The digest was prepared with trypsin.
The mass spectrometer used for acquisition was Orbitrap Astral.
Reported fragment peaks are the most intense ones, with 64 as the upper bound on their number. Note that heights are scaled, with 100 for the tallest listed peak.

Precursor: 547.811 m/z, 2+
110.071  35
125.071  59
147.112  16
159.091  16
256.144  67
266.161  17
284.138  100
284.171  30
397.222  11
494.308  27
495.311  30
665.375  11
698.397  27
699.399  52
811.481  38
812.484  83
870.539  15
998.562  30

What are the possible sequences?
1) PWIGFPLHK, 0.99

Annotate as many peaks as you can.
284.138,b2
256.144,a2
811.481,y7
110.071,H immonium
284.171,y2
494.308,y4
698.397,y6
266.161,y2-H2O
147.112,y1
159.091,W immonium
397.222,b3